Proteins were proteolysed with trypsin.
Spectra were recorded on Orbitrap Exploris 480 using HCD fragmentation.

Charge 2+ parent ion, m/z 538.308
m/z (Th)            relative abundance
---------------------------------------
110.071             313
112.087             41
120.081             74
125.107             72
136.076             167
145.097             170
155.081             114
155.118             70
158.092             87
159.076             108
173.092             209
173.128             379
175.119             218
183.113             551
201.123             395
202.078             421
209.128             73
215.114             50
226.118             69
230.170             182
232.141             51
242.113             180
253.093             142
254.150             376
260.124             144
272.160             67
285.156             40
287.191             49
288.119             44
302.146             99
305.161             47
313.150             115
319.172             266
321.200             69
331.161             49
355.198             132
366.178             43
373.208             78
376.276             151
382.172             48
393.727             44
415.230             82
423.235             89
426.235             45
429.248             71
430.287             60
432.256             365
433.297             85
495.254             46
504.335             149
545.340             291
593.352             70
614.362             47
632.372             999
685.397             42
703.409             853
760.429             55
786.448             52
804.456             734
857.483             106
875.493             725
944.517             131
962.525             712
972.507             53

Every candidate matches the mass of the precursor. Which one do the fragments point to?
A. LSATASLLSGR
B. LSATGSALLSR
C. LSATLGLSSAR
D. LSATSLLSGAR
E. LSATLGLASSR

Candidate A.

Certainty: 99%
Annotation:
112.087	R-NH3 immonium
145.097	AT-CO internal
155.081	AT-H2O internal
158.092	y1-NH3
159.076	SA internal
173.092	AT internal
173.128	a2
175.119	y1
183.113	b2-H2O
201.123	b2
215.114	y2-NH3
232.141	y2
242.113	SAT-H2O internal
254.150	b3-H2O
260.124	SAT internal
272.160	b3
302.146	y3-NH3
319.172	y3
331.161	SATA internal
355.198	b4-H2O
373.208	b4
393.727	y8-H2O 2+
415.230	y4-NH3
426.235	b5-H2O
429.248	y9-H2O 2+
432.256	y4
545.340	y5
614.362	y6-H2O
632.372	y6
685.397	y7-H2O
703.409	y7
786.448	y8-H2O
804.456	y8
857.483	y9-H2O
875.493	y9
944.517	y10-H2O
962.525	y10